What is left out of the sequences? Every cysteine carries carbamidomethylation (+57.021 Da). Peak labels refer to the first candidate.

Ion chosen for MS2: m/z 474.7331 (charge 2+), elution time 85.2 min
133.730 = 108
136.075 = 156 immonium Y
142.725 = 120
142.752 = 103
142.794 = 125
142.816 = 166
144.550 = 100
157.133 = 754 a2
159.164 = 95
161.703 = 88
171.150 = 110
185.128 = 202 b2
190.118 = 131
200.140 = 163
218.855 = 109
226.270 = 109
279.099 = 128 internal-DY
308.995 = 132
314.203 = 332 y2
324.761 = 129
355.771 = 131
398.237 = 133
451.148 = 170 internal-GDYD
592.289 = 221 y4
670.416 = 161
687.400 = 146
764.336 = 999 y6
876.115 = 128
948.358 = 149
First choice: ALGDYDYK[Label:2H(4)]
Confidence: 0.40
Other candidates: something else (0.60)
Precursor neutral mass: 947.452 Da

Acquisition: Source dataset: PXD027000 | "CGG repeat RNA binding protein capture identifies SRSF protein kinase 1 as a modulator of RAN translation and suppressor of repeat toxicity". Derived from Homo sapiens. Sample conditions: strain: HEK293T; material: cells; extract: FLAG pull-down of PP7-tagged RNA. The enzyme used for digestion was trypsin. Spectra were recorded on Orbitrap Fusion using HCD fragmentation.